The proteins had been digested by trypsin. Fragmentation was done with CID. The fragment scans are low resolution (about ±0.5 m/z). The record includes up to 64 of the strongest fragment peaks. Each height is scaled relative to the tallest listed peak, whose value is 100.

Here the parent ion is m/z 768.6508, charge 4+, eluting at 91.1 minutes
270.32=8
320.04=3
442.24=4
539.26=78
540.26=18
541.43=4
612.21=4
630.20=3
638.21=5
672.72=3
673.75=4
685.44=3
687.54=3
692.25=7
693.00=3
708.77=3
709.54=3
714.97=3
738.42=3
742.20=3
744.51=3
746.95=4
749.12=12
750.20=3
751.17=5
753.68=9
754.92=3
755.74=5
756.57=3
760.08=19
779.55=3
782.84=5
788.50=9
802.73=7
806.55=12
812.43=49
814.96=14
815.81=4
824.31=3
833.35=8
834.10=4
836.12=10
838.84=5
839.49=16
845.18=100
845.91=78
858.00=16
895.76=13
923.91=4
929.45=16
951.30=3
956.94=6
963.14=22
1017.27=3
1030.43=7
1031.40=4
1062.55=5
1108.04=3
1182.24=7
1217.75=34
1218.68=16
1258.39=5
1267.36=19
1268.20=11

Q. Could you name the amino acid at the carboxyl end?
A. The residue is arginine (R).

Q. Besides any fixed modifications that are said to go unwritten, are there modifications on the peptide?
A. Yes, as follows: propionamide on C19.

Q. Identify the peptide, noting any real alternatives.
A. GQTTLEYRPVIDTTLNKEC(+71.04)EAVPPAVR
How sure: 0.85
Next best: -

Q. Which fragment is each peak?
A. 270.32 -> y(5)^2; 442.24 -> y(4); 539.26 -> y(5); 540.26 -> y(5) isotope; 612.21 -> b(6)-18; 749.12 -> y(13)^2; 788.50 -> b(14)^2 or b(20)^3; 812.43 -> b(21)^3; 814.96 -> y(21)^3; 836.12 -> b(15)-18^2; 845.18 -> b(15)^2; 858.00 -> y(22)^3; 895.76 -> y(23)^3; 929.45 -> y(24)^3; 963.14 -> y(25)^3; 1182.24 -> b(20)^2; 1217.75 -> b(21)^2; 1267.36 -> b(22)^2

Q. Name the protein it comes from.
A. Succinate dehydrogenase [ubiquinone] flavoprotein subunit, mitochondrial (A0A8W8N2K5), residues 636 to 662; it is shared, with other genes numbering 1.